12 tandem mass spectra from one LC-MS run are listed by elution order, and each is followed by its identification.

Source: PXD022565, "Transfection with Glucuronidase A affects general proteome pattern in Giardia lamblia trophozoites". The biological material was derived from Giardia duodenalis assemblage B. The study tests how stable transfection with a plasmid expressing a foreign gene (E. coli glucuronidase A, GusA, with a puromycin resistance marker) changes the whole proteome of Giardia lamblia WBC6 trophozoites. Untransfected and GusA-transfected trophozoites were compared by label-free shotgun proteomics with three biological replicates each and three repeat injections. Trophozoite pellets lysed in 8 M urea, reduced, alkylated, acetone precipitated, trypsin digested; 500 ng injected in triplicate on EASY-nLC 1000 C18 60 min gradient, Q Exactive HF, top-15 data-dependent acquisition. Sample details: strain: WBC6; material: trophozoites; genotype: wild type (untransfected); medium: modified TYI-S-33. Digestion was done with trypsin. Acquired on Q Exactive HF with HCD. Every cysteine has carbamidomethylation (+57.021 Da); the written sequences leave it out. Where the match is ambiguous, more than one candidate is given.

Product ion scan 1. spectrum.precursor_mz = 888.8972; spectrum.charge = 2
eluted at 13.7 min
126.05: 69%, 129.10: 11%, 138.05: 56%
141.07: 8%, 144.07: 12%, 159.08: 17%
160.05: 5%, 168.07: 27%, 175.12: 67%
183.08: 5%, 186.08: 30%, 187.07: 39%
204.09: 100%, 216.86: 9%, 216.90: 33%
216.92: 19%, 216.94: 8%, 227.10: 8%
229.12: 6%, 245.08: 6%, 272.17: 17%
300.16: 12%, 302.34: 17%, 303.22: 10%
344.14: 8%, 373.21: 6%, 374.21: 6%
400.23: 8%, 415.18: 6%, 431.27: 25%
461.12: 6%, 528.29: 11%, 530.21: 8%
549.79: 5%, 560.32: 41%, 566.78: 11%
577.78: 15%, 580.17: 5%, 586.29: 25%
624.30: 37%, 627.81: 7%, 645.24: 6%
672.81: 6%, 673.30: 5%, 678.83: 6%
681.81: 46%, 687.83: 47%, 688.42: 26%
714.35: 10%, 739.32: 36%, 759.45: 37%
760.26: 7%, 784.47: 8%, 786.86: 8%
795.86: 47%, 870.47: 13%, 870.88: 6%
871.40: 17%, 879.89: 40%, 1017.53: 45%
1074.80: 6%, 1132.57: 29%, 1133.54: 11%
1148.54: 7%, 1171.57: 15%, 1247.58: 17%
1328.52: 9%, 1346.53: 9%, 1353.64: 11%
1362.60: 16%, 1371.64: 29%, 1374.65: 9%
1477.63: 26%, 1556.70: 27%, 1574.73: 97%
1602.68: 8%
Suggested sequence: GELDDDDEEAKEQKR, probability 0.99
Annotated peaks:
159.08  a2
175.12  y1
187.07  b2
229.12  LD internal
245.08  DE internal
300.16  b3
303.22  y2
344.14  LDD internal
415.18  b4
431.27  y3
530.21  b5
560.32  y4
566.78  y9(2+)
624.30  y10(2+)
645.24  b6
672.81  y11-H2O(2+)
673.30  y11-NH3(2+)
681.81  y11(2+)
688.42  y5
739.32  y12(2+)
759.45  y6
760.26  b7
786.86  y13-H2O(2+)
795.86  y13(2+)
870.47  y7-H2O
879.89  p-H2O(2+)
1017.53  y8
1132.57  y9
1247.58  y10
1328.52  b12-H2O
1346.53  b12
1362.60  y11
1477.63  y12
1602.68  b14

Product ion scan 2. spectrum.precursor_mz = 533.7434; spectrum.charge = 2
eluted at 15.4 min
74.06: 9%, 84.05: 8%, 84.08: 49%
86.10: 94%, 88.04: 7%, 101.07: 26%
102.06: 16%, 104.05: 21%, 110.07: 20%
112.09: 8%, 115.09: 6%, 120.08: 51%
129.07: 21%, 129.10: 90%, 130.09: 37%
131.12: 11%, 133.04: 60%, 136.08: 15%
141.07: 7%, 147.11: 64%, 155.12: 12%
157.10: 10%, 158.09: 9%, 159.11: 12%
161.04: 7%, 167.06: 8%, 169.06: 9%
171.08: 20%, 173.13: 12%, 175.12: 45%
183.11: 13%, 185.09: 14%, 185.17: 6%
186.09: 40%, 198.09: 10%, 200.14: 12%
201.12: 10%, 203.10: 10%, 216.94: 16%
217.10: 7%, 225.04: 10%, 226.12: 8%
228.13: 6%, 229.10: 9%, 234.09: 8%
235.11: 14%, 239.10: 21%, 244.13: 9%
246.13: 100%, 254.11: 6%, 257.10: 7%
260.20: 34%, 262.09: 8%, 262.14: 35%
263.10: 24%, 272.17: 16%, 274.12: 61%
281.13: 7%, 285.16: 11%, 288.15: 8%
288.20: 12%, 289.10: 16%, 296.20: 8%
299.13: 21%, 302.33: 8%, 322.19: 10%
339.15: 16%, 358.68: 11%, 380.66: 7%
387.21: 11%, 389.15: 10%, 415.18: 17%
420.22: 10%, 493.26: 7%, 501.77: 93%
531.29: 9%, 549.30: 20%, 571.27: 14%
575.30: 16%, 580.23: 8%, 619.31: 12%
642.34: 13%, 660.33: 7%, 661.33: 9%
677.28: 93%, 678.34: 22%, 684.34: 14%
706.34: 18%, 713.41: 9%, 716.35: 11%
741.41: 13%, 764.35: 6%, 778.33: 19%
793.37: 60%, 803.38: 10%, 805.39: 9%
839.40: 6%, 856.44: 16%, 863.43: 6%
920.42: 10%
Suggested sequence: CLDESSTVR, probability 0.99
Annotated peaks:
74.06  immonium T
84.05  immonium E-H2O
86.10  immonium L/I
88.04  immonium D
102.06  immonium E
112.09  immonium R-NH3
133.04  a1
158.09  y1-NH3
175.12  y1
246.13  a2
274.12  b2
389.15  b3
531.29  y5-H2O
549.30  y5
660.33  y6-H2O
678.34  y6
793.37  y7
Looks chimeric with: GACTPCMGGR/2 at m/z 533.71, with b2 129.07, b3 289.10, y5 580.23, y6 677.28, y7 778.33

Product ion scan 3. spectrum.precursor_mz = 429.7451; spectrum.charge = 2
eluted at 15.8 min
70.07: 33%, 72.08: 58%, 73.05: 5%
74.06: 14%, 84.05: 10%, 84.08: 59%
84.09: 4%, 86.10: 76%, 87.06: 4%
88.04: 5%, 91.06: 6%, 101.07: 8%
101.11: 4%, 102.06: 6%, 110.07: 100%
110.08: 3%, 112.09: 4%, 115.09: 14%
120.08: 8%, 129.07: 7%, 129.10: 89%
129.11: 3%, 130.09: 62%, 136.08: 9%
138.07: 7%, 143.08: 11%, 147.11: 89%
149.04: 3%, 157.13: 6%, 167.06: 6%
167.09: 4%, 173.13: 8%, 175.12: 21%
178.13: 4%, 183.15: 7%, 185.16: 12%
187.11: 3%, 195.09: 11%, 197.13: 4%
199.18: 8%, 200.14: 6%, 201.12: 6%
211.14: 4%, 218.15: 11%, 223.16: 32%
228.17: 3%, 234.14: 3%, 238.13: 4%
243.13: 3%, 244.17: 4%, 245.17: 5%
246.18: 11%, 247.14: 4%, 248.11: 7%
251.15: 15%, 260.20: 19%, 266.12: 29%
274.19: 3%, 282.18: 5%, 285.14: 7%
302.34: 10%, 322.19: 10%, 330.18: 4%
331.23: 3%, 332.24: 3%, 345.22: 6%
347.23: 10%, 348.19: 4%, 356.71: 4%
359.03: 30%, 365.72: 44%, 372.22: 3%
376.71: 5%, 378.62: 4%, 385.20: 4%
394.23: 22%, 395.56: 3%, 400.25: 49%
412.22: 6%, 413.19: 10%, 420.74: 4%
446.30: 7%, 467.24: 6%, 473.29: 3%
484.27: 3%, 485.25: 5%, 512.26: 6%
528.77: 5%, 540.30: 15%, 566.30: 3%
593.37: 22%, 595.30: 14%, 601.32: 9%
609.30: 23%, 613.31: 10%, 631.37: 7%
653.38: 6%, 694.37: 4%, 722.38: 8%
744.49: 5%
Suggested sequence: AGHFVTVK, probability 0.99
Annotated peaks:
72.08  immonium V
74.06  immonium T
84.08  immonium K-NH3
101.07  a2
101.11  immonium K
110.07  immonium H
120.08  immonium F
129.07  b2
129.10  y1-H2O
130.09  y1-NH3
147.11  y1
228.17  y2-H2O
238.13  a3
246.18  y2
248.11  b3-H2O
266.12  b3
330.18  FVT-H2O internal
347.23  y3
348.19  FVT internal
356.71  y6-H2O(2+)
365.72  y6(2+)
385.20  a4
394.23  y7(2+)
413.19  b4
420.74  p-H2O(2+)
446.30  y4
484.27  a5
485.25  HFVT internal
512.26  b5
593.37  y5
595.30  b6-H2O
613.31  b6
694.37  b7-H2O

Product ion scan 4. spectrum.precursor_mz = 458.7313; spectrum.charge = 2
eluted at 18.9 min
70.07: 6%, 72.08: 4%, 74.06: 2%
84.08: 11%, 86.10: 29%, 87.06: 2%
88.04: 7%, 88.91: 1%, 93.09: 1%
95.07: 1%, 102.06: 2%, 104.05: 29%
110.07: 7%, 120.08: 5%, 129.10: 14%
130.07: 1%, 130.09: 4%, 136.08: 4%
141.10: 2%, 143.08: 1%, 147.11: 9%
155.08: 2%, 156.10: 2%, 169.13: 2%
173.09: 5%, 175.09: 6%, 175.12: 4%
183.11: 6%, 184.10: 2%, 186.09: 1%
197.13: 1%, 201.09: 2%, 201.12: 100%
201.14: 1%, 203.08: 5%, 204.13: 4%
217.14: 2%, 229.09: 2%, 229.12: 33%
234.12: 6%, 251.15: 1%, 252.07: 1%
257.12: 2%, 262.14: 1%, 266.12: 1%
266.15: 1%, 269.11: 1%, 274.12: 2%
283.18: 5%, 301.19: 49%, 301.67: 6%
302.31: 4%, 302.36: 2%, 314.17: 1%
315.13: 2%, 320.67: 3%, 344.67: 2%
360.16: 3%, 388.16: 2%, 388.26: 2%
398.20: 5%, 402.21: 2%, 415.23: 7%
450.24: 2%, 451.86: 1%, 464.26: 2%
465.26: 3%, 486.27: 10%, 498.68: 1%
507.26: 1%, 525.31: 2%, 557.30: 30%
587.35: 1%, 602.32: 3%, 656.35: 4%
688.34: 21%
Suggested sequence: DLMAANPGK, probability 0.99
Annotated peaks:
70.07  immonium P
84.08  immonium K-NH3
86.10  immonium L/I
87.06  immonium N
88.04  a1
104.05  immonium M
129.10  y1-H2O
130.09  y1-NH3
143.08  AA internal
147.11  y1
155.08  PG internal
175.09  MA-CO internal
186.09  AN internal
201.12  a2
203.08  MA internal
204.13  y2
229.12  b2
257.12  AAN internal
274.12  MAA internal
283.18  y3-H2O
301.19  y3
344.67  y7(2+)
360.16  b3
388.16  MAAN internal
398.20  y4-NH3
415.23  y4
486.27  y5
557.30  y6
688.34  y7

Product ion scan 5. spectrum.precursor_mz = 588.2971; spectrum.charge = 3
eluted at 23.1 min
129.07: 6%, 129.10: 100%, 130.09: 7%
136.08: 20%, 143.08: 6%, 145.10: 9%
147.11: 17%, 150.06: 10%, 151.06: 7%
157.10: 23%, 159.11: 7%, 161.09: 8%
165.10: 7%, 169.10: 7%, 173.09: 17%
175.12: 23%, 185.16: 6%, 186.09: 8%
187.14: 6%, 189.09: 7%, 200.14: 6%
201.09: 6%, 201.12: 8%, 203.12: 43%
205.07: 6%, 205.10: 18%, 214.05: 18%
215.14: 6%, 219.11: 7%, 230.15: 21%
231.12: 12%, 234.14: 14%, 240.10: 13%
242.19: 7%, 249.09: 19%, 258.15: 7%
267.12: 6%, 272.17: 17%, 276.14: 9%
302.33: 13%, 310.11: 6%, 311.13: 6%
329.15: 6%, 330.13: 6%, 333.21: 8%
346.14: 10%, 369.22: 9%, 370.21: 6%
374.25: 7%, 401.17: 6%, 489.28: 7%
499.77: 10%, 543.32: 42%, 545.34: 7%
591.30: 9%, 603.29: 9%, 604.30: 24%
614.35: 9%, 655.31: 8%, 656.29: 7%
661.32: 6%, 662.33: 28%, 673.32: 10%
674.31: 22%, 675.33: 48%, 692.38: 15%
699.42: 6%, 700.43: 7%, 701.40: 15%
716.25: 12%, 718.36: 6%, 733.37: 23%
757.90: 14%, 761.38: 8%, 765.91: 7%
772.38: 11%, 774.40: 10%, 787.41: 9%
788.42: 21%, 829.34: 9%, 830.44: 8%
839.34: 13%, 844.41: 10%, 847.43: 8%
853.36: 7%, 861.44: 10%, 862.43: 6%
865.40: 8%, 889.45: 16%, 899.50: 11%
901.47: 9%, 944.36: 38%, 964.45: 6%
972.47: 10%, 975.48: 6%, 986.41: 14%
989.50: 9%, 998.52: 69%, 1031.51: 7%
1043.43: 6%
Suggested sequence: TM(ox)MGVTKPAESAPGTIR, probability 0.98
Annotated peaks:
175.12  y1
249.09  b2
258.15  GVT internal
272.17  y5(2+)
369.22  PGTI internal
499.77  y10(2+)
543.32  y5
692.38  y14(2+)
701.40  y7
757.90  y15(2+)
830.44  y8
844.41  b8-H2O
862.43  b8
901.47  y9
998.52  y10

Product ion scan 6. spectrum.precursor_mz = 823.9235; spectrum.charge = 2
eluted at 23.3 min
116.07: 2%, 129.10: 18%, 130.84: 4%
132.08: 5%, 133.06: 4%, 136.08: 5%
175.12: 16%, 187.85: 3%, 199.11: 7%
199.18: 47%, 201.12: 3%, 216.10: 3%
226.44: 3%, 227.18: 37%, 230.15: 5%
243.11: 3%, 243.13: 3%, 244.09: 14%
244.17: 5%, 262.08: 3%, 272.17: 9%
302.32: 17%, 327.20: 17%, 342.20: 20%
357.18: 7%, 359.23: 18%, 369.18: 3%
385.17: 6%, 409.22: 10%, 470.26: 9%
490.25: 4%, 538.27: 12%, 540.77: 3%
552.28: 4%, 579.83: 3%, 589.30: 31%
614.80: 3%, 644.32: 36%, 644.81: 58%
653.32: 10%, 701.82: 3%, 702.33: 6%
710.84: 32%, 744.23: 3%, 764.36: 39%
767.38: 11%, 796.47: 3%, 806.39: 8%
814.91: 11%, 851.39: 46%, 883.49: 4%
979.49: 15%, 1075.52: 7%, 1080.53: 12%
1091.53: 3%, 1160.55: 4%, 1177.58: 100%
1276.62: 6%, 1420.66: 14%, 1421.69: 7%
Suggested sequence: LIDQPTKSPEEYAR, probability 0.99
Annotated peaks:
136.08  immonium Y
175.12  y1
199.11  PT internal
199.18  a2
216.10  DQ-CO internal
227.18  b2
230.15  TK internal
244.09  DQ internal
327.20  PTK internal
342.20  b3
357.18  IDQ internal
409.22  y3
470.26  b4
490.25  y8(2+)
538.27  y4
540.77  y9(2+)
589.30  y10(2+)
644.32  y11-H2O(2+)
644.81  y11-NH3(2+)
653.32  y11(2+)
702.33  y12-NH3(2+)
710.84  y12(2+)
764.36  y6
767.38  y13(2+)
814.91  p-H2O(2+)
851.39  y7
883.49  b8
979.49  y8
1080.53  y9
1160.55  y10-NH3
1177.58  y10
1420.66  y12

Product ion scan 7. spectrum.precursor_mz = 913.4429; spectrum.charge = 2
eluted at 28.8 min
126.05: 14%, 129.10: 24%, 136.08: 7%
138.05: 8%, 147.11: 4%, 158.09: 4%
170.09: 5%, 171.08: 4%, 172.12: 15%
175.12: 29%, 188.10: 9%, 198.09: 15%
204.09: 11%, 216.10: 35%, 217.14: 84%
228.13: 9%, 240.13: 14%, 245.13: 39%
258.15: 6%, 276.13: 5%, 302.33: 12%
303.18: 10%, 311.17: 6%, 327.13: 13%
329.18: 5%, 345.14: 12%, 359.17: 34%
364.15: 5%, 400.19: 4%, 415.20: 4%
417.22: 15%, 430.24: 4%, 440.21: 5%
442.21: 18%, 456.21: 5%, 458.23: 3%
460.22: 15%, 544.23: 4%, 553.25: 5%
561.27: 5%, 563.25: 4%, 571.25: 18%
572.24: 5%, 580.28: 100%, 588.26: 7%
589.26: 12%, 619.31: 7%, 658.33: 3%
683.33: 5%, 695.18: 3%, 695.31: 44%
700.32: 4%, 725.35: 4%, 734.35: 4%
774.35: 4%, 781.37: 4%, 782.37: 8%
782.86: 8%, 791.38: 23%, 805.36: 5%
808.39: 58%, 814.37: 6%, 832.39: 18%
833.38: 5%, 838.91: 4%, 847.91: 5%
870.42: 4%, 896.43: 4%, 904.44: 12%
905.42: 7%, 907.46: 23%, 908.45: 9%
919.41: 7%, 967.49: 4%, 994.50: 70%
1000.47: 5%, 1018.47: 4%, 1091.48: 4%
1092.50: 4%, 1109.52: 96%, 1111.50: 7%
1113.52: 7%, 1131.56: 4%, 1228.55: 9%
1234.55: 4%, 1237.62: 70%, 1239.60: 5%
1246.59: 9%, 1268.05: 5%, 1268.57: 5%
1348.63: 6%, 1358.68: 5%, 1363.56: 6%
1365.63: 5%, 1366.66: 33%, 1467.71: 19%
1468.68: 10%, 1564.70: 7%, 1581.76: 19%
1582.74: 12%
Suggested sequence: MINTEKDSVLDYNGAR, probability 0.99
Annotated peaks:
136.08  immonium Y
158.09  y1-NH3
175.12  y1
188.10  NT-CO internal
198.09  NT-H2O internal
216.10  NT internal
217.14  a2
228.13  IN internal
240.13  EK-H2O internal
245.13  b2
258.15  EK internal
303.18  y3
311.17  INT-H2O internal
327.13  NTE-H2O internal
329.18  INT internal
345.14  NTE internal
359.17  b3
400.19  y4-NH3
417.22  y4
442.21  b4-H2O
458.23  INTE internal
460.22  b4
561.27  a5
571.25  b5-H2O
572.24  b5-NH3
580.28  y5
589.26  b5
619.31  y11(2+)
695.31  y6
725.35  y13-H2O(2+)
734.35  y13(2+)
782.37  y14-H2O(2+)
782.86  y14-NH3(2+)
791.38  y14(2+)
808.39  y7
814.37  b7-H2O
832.39  b7
838.91  y15-H2O(2+)
847.91  y15(2+)
904.44  p-H2O(2+)
907.46  y8
919.41  b8
994.50  y9
1000.47  b9-H2O
1018.47  b9
1092.50  y10-NH3
1109.52  y10
1131.56  b10
1237.62  y11
1246.59  b11
1366.66  y12
1467.71  y13
1581.76  y14

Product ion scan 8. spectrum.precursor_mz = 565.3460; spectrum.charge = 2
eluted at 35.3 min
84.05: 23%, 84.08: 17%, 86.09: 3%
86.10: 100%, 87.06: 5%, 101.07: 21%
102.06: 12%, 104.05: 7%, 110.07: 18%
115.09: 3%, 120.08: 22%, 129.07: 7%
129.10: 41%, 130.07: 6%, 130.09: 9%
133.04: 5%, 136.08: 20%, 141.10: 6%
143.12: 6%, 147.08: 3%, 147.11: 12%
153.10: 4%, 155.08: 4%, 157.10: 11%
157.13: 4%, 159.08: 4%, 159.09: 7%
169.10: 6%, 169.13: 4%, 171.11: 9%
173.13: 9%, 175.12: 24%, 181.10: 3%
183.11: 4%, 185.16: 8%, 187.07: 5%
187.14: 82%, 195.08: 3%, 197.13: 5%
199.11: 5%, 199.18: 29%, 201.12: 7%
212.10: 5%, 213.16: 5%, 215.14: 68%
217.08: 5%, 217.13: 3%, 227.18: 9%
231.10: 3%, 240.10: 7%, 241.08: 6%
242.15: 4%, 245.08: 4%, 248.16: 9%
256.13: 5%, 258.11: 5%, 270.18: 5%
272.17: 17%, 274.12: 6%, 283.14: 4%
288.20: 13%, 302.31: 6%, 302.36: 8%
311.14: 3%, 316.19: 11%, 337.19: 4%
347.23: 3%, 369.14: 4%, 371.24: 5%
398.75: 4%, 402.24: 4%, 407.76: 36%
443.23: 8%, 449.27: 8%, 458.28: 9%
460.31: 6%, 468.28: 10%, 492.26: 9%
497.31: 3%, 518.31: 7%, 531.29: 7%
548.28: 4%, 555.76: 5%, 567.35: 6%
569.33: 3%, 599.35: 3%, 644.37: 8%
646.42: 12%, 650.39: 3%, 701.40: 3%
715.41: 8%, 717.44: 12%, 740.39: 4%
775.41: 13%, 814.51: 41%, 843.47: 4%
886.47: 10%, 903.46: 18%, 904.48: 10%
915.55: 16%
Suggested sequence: TLTPASVLVTK, probability 0.99
Annotated peaks:
84.08  immonium K-NH3
86.10  immonium L/I
129.10  y1-H2O
130.09  y1-NH3
141.10  PA-CO internal
147.11  y1
159.08  AS internal
169.10  PA internal
171.11  TP-CO internal
173.13  VT-CO internal
181.10  TP-H2O internal
183.11  VT-H2O internal
185.16  VL-CO internal
187.14  a2
197.13  b2-H2O
199.11  TP internal
201.12  VT internal
213.16  VL internal
215.14  b2
248.16  y2
256.13  PAS internal
316.19  b3
347.23  y3
398.75  y8-H2O(2+)
407.76  y8(2+)
449.27  y9-H2O(2+)
458.28  y9(2+)
460.31  y4
468.28  PASVL internal
567.35  PASVLV internal
717.44  y7
814.51  y8
915.55  y9

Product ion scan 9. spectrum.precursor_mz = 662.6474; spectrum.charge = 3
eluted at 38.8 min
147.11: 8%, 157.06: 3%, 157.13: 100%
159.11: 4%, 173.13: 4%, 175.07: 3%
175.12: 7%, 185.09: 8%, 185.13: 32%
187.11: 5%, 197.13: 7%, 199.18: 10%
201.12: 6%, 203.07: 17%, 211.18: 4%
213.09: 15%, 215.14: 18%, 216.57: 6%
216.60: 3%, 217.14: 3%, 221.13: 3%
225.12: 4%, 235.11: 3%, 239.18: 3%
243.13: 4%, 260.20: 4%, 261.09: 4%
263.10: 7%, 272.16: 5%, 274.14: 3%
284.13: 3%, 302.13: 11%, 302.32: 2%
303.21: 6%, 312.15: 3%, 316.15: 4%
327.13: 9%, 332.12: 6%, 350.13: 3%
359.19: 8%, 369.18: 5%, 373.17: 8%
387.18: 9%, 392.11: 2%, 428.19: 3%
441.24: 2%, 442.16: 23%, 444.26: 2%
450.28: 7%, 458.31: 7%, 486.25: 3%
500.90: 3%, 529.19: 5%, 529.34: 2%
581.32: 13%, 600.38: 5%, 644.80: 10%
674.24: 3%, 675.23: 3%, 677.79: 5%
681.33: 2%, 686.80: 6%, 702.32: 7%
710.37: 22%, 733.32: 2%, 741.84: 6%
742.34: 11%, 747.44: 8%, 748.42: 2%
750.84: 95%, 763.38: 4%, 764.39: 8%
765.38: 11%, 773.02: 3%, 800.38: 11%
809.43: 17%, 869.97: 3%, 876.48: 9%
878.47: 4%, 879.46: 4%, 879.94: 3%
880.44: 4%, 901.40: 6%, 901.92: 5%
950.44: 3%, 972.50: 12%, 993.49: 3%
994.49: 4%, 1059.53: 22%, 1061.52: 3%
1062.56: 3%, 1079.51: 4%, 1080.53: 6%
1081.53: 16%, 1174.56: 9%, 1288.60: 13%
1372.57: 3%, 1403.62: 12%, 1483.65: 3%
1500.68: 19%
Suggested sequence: AISDVPDNDSYVEMFRK, probability 0.99
Annotated peaks:
147.11  y1
157.13  a2
173.13  IS-CO internal
175.07  SD-CO internal
185.09  PD-CO internal
185.13  b2
197.13  VP internal
201.12  IS internal
203.07  SD internal
213.09  PD internal
261.09  EM internal
272.16  b3
284.13  SDV-H2O internal
302.13  SDV internal
303.21  y2
312.15  DVP internal
316.15  ISD internal
327.13  PDN internal
359.19  a4
369.18  b4-H2O
387.18  b4
442.16  PDND internal
450.28  y3
486.25  b5
529.19  PDNDS internal
581.32  y4
644.80  y10(2+)
702.32  y11(2+)
710.37  y5
741.84  y12-H2O(2+)
742.34  y12-NH3(2+)
750.84  y12(2+)
800.38  y13(2+)
809.43  y6
972.50  y7
1059.53  y8
1174.56  y9
1288.60  y10
1403.62  y11
1483.65  y12-NH3
1500.68  y12

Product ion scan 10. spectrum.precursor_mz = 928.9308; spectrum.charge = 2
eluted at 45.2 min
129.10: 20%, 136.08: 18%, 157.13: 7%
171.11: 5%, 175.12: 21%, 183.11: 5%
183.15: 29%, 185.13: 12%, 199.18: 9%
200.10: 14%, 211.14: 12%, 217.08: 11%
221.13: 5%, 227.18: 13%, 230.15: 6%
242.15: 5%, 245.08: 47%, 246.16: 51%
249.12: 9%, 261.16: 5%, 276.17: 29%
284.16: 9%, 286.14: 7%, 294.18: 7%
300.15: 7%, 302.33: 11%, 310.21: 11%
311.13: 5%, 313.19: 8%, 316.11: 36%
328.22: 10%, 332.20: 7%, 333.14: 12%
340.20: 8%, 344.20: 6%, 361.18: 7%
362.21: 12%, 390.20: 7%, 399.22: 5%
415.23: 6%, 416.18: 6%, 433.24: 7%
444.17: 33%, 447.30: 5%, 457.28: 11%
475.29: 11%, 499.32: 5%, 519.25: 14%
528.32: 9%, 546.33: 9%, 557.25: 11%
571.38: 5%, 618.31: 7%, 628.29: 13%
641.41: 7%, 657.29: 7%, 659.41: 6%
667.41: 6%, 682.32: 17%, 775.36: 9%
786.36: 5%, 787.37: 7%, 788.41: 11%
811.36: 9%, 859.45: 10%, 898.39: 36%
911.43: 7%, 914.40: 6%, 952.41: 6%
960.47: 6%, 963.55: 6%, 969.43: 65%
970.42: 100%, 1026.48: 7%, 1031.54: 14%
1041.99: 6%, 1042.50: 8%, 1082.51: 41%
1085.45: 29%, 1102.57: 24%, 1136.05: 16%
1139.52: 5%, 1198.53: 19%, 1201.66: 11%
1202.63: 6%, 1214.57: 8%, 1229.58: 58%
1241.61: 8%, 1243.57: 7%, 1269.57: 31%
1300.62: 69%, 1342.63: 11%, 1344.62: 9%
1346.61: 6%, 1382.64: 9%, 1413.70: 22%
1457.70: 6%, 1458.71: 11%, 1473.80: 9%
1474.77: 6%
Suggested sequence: DEAQIAFIASEYSADAR, probability 0.90
Annotated peaks:
136.08  immonium Y
157.13  IA-CO internal
175.12  y1
185.13  IA internal
200.10  AQ internal
217.08  a2
242.15  QI internal
245.08  b2
246.16  y2
261.16  FI internal
313.19  AQI internal
316.11  b3
332.20  IAF internal
361.18  y3
416.18  a4
444.17  b4
519.25  y5
557.25  b5
628.29  b6
682.32  y6
775.36  b7
811.36  y7
898.39  y8
969.43  y9
1082.51  y10
1229.58  y11
1300.62  y12
1413.70  y13
Looks chimeric with: LLTFLAIDPSEHEDTR/2 at m/z 928.98, with b2 227.18, y2 276.17, b3 328.22, b4 475.29, y5 657.29, b6 659.41, y8 970.42, y9 1085.45, y10 1198.53, y11 1269.57

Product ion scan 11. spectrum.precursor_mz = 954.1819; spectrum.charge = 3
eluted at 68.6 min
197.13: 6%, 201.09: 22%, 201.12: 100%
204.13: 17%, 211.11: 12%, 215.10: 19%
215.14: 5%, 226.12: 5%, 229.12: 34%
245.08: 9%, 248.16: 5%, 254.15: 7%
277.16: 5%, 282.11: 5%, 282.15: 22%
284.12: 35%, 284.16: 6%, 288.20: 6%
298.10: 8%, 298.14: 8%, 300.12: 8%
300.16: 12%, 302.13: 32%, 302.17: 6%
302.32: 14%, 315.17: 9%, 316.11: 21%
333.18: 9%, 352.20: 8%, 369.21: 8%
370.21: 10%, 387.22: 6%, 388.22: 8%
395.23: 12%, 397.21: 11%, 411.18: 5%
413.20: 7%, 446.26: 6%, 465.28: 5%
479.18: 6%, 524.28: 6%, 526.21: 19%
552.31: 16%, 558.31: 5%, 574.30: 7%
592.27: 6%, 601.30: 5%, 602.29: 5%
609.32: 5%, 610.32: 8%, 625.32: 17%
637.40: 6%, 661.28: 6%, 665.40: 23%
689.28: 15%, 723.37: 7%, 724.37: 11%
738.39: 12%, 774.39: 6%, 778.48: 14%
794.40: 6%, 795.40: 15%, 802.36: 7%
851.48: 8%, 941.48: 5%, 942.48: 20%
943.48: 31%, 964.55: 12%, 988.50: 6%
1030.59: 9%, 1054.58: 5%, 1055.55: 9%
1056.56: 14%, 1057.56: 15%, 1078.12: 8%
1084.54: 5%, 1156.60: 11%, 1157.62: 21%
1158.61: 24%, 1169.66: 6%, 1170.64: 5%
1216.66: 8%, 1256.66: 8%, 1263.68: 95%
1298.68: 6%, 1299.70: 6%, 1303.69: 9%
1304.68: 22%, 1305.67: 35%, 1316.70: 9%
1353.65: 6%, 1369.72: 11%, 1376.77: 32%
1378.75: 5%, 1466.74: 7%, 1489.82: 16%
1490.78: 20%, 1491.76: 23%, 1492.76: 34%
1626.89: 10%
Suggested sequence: EVAEDYILSLTHIIPSDLLLTEFTK, probability 0.99
Annotated peaks:
201.12  a2
211.11  b2-H2O
229.12  b2
248.16  y2
282.15  b3-H2O
298.10  AED-H2O internal
300.12  PSD internal
300.16  b3
302.17  SLT internal
316.11  AED internal
352.20  LTH internal
395.23  y3
411.18  b4-H2O
413.20  IPSD internal
479.18  AEDY internal
524.28  y4
526.21  b5-H2O
625.32  y5
689.28  b6-H2O
738.39  y6
802.36  b7-H2O
851.48  y7
964.55  y17(2+)
1216.66  y21(2+)
1263.68  y11
1316.70  y23(2+)
1353.65  b12-H2O
1376.77  y12
1466.74  b13-H2O
1626.89  y14

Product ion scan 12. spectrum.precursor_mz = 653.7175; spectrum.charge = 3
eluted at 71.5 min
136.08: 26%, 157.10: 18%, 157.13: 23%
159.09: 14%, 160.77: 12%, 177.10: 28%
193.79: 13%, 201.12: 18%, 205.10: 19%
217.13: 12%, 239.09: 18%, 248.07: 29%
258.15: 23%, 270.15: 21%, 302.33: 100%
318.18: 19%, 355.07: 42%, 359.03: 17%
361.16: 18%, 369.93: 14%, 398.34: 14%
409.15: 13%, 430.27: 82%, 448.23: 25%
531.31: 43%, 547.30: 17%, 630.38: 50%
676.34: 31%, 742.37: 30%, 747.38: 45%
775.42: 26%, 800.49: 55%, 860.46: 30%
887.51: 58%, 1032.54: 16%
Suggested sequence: GFIQVVMIAISGIVTPSVK, probability 0.90
Annotated peaks:
177.10  a2
205.10  b2
258.15  ISG internal
318.18  b3
430.27  y4
531.31  y5
630.38  y6
775.42  b7
800.49  y8
887.51  y9